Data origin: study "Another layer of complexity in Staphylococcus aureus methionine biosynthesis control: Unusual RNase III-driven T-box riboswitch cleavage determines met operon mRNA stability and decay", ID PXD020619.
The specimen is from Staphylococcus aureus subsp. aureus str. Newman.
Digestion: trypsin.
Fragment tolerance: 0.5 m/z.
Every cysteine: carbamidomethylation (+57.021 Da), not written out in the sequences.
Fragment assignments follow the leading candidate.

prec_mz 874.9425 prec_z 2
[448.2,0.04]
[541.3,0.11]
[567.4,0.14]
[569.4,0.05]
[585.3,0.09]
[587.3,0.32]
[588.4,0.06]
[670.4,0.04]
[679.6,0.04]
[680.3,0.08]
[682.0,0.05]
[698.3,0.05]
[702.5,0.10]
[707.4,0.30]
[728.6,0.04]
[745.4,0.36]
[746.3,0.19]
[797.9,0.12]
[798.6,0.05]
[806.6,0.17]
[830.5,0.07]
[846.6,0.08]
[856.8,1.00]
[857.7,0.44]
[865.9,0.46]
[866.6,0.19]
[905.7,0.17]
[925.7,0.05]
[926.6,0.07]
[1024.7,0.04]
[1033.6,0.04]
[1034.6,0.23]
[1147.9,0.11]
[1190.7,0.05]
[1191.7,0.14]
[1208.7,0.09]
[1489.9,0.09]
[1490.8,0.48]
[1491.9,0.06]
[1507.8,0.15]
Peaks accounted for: 541.3 is y5; 707.4 is y6 +R[Label:13C(6)15N(4)]; 806.6 is y7 +V; 905.7 is y8 +V; 1034.6 is y9 +E; 1147.9 is y10 +I; 682.0 is y12++ +NT; 1208.7 is b10; 1507.8 is b13 +PSD; 797.9 is b14++ +S; 585.3 is b5-NH3; 698.3 is b6-NH3; 925.7 is b8-H2O; 926.6 is b8-NH3; 1024.7 is b9-H2O; 1190.7 is b10-H2O; 1191.7 is b10-NH3; 1489.9 is b13-H2O; 1490.8 is b13-NH3; 865.9 is prec-H2O++
Sequence: QEENTIEVVR[Label:13C(6)15N(4)]PSDSK[Label:13C(6)15N(2)]
ID confidence: very strong, 99%
Mods: a heavy SILAC label on R10 and a heavy SILAC label on K15 | Molecular formula: C59[13C]12H119N15[15N]6O29 | Theoretical neutral mass: 1747.8707 Da | Share of listed intensity explained: 47% | Bond coverage: 9 of 14 | Species: Staphylococcus aureus | Order taken from the database: Q1-E3, N4-T5, P11-D13